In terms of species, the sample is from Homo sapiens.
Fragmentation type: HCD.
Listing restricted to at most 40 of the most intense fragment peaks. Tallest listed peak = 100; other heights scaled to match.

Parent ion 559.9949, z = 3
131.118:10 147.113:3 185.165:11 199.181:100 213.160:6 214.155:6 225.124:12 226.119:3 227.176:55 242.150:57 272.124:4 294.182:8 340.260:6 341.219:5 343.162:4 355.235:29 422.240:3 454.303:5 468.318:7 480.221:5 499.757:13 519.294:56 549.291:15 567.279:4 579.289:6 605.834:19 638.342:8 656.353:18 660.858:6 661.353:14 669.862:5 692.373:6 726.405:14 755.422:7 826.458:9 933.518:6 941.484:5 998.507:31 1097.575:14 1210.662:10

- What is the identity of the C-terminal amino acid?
  Lysine, symbol K.

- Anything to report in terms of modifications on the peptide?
  Nope.

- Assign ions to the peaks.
  147.113 [y1 +K], 294.182 [y2 +F], 422.240 [y3 +Q], 519.294 [y4 +P], 656.353 [y5 +H], 755.422 [y6 +V], 826.458 [y7 +A], 941.484 [y8 +D], 998.507 [y9 +G], 499.757 [y9++], 1097.575 [y10 +V], 549.291 [y10++], 1210.662 [y11 +L], 605.834 [y11++], 669.862 [y12++ +Q], 726.405 [y13++ +L], 227.176 [b2 +LI], 340.260 [b3 +L], 468.318 [b4 +Q], 660.858 [y12-H2O++], 661.353 [y12-NH3++], 199.181 [a2], 185.165 [int LV-CO], 213.160 [int LV], 214.155 [int LQ-CO], 226.119 [int PQ], 242.150 [int LQ], 272.124 [int VGD], 341.219 [int QLV], 343.162 [int VGDA], 355.235 [int ILQ], 454.303 [int LQLV]

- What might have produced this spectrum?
  #1 LILQLVGDAVHPQFK, 0.99

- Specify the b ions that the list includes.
  b2, b3 and b4.

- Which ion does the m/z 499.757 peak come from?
  What appears at m/z 499.757 is y9++, namely the last 9 residues (GDAVHPQFK), charge 2+.

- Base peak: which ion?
  m/z 199.181: a2, the first 2 residues (LI), charge 1+, minus CO.